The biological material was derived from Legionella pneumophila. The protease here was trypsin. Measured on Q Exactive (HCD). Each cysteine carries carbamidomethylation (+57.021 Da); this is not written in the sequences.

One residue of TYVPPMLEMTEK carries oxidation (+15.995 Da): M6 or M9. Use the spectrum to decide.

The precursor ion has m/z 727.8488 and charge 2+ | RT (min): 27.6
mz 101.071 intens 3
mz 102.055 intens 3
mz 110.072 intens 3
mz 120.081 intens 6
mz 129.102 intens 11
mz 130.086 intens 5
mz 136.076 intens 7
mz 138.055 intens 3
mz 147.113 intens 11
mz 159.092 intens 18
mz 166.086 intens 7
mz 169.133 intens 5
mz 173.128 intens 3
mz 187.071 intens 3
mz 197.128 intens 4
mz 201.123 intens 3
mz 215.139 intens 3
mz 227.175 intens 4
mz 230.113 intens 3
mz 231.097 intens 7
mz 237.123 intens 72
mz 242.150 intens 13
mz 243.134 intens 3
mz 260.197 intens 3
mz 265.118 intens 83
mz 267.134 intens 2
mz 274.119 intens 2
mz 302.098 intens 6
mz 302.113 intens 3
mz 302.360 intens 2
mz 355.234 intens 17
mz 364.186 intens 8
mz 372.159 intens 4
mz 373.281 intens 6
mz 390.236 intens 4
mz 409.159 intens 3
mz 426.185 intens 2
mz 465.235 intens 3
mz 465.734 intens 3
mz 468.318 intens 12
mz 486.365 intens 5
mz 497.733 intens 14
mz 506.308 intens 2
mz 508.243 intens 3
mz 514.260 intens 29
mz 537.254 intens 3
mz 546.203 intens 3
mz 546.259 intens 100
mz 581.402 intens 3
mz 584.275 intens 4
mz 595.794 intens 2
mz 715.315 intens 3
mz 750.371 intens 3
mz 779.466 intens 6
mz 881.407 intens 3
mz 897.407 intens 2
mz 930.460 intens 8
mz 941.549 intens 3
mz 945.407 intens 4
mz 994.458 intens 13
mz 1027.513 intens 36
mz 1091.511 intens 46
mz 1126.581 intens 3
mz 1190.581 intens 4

The location is M6: TYVPPM(ox)LEMTEK. Putting the modification on M6 matches y4 at 508.243 and y6 at 750.371; putting it on M9 does not.

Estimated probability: 99%
Assignments: immonium E at 102.055, y1-H2O at 129.102, y1-NH3 at 130.086, immonium Y at 136.076, y1 at 147.113, internal VP-CO at 169.133, internal VP at 197.128, internal LE-CO at 215.139, internal TE at 231.097, a2 at 237.123, internal LE at 243.134, b2 at 265.118, b3 at 364.186, y8-CH4SO++ at 465.734, y8++ at 497.733, y4 at 508.243, y9-CH4SO++ at 514.260, y9-H2O++ at 537.254, y9++ at 546.259, internal PPM(ox)LE at 584.275, y10++ at 595.794, internal PPM(ox)LEM at 715.315, y6 at 750.371, y7 at 897.407, y8-CH4SO at 930.460, y8 at 994.458, y9-CH4SO at 1027.513, y9 at 1091.511, y10-CH4SO at 1126.581, y10 at 1190.581